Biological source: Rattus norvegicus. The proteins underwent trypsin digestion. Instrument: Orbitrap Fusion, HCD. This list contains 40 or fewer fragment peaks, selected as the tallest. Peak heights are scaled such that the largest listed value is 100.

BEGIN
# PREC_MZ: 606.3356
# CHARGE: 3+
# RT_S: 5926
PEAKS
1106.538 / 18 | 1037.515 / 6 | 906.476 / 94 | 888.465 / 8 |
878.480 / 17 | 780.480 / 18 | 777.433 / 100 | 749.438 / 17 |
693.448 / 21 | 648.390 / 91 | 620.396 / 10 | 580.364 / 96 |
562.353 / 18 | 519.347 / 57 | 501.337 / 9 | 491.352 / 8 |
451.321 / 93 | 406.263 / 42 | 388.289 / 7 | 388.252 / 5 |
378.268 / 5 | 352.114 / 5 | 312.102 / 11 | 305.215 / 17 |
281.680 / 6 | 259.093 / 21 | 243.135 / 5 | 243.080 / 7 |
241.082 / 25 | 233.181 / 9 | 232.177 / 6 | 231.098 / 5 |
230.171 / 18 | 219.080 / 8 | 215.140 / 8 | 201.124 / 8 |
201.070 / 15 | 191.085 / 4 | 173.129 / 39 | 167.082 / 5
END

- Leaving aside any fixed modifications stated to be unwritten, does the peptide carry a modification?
  Yes, namely a TMTpro tag on the N-terminus and a TMTpro tag on K10.

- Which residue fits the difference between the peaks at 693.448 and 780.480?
  Gap of 87.032 observed, consistent with residue mass 87.032 for serine (S).

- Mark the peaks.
  y1 +K[+304.2071]	451.321
y2 +E	580.364
y3 +L	693.448
y4 +S	780.480
b1 +[+304.2071]-T	406.263
b2 +L	519.347
b3 +E	648.390
b4 +E	777.433
b5 +E	906.476
b6 +M	1037.515
y2-H2O	562.353
y2-H2O²⁺	281.680
b2-H2O	501.337
b5-H2O	888.465
b7-H2O	1106.538
a1	378.268
a2	491.352
a3	620.396
a4	749.438
a5	878.480
int. SL-CO	173.129
int. MS-CO	191.085
int. MS-H2O	201.070
int. SL	201.124
int. LE-CO	215.140
int. MS	219.080
int. EE-CO	231.098
int. EE-H2O	241.082
int. LE	243.135
int. EE	259.093
tag ion	305.215

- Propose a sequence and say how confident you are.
  - [+304.2071]-TLEEEMSLEK[+304.2071], probability 99%

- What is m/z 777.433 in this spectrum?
  That peak, m/z 777.433, is b4: the first 4 residues (TLEE), charge 1+.

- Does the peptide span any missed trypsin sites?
  No site was missed.

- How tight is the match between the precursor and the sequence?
  We calculate m/z 606.3334, so the error is +3.6 ppm.